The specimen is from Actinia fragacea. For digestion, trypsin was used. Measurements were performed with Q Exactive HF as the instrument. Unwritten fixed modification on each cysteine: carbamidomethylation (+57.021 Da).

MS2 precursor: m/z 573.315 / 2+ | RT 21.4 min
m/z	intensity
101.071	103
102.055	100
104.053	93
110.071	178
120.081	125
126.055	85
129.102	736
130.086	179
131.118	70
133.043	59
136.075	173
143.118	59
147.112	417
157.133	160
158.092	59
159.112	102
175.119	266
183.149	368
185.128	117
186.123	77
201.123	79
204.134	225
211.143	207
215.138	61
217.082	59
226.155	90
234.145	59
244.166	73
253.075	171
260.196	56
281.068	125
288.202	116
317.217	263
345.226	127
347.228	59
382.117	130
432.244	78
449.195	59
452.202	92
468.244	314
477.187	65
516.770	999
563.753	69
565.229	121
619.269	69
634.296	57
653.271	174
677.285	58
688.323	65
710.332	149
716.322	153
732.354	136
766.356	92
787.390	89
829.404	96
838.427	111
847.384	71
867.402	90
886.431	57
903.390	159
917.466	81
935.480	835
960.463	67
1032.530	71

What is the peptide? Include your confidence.
IPPKYDDLGK [99%]

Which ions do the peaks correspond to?
129.102 (y(1)-H2O), 130.086 (y(1)-NH3), 136.075 (imm Y), 147.112 (y(1)), 183.149 (a(2)), 186.123 (y(2)-H2O), 204.134 (y(2)), 211.143 (b(2)), 226.155 (int PK), 317.217 (y(3)), 432.244 (y(4)), 468.244 (y(8)++), 516.770 (y(9)++), 619.269 (int PKYDD), 710.332 (y(6)), 716.322 (int PPKYDD), 732.354 (int PKYDDL), 829.404 (b(7)), 838.427 (y(7)), 917.466 (y(8)-H2O), 935.480 (y(8)), 1032.530 (y(9))

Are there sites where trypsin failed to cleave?
Cleavage did not occur after K4; the total is 1.